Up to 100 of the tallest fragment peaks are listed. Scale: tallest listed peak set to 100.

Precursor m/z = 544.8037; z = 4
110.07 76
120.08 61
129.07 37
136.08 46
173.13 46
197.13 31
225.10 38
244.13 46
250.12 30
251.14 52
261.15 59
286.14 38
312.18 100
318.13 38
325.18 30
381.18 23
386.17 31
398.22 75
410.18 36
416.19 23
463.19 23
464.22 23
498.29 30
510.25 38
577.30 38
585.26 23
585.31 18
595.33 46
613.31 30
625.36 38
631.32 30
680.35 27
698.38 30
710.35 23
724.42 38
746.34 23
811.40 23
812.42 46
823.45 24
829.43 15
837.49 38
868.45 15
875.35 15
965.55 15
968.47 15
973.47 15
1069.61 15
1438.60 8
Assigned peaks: 173.13 (a2); 244.13 (y2-NH3); 261.15 (y2); 318.13 (internal-TES); 386.17 (internal-QEQ); 398.22 (y3); 613.31 (b6-H2O); 631.32 (b6); 724.42 (y6); 823.45 (b8-H2O); 837.49 (y7); 965.55 (y8)
Putative peptide: SLLTESPIIQEQIVNLHNK
Posterior probability: 90%
Mods: none
Calculated monoisotopic mass: 2175.1899 Da
Cleavages seen: 6 of 18
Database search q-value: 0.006
Observed mass: 2175.186 Da

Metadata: The sample material stems from Oryctolagus cuniculus. Sample conditions: strain: paternal line R; material: seminal plasma; extract: 1D SDS-PAGE gel slices, in-gel trypsin digest. Protease used: trypsin. Acquisition was done on TripleTOF 5600.